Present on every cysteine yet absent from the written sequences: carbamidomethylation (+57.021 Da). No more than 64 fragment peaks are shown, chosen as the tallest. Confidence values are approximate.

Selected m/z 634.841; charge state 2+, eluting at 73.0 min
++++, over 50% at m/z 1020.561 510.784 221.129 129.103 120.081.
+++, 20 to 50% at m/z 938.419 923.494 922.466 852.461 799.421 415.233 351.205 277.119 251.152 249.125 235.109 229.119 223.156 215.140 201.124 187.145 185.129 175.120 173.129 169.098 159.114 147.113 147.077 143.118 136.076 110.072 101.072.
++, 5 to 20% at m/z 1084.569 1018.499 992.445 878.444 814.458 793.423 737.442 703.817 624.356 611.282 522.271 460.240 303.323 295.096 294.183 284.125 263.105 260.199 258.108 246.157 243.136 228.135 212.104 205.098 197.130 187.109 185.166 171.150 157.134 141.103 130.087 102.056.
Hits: {"TFPADIQHLAR": "near certain, 99%"}
PTMs: none
Elemental formula: C57H89N17O16
Theoretical neutral mass: 1267.6673 Da
Share of listed intensity explained: 32%
Cleavages seen: 6 of 10
Ions assigned: 101.072 = immonium Q, 110.072 = immonium H, 120.081 = immonium F, 175.120 = y(1), 221.129 = a(2), 246.157 = y(2), 249.125 = b(2), 284.125 = internal PAD, 510.784 = y(9)^2+, 624.356 = y(5), 737.442 = y(6), 852.461 = y(7), 1020.561 = y(9)

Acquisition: The enzyme used for digestion was trypsin. For these spectra the fragmentation method was HCD.